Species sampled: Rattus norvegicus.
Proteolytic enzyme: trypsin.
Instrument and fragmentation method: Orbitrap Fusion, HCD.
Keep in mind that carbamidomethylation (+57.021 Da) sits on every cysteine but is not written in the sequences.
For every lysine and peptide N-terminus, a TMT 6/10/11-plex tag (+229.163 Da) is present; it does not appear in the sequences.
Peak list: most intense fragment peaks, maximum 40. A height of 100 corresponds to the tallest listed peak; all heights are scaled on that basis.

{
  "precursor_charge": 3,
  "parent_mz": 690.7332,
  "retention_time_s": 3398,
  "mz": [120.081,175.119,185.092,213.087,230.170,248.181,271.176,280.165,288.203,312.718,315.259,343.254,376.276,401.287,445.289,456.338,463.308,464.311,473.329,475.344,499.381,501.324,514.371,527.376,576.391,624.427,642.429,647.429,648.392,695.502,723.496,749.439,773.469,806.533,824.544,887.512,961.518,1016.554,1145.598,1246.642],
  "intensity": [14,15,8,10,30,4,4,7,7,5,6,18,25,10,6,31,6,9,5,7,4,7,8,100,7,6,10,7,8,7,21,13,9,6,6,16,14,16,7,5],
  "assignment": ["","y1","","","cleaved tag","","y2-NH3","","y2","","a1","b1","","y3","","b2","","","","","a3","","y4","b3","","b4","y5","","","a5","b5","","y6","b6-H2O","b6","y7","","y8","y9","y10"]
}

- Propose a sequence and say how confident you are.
  ILAPVTTEENMQILLR
Confidence: secure, 99%
Also possible: none in contention
Further peaks fit a co-eluting peptide: TGLFTPDLAFEATVK (3+), giving 376.276 is y1, 475.344 is y2, 501.324 is b3, 576.391 is y3, 647.429 is y4, 648.392 is b4, 749.439 is b5, 961.518 is b7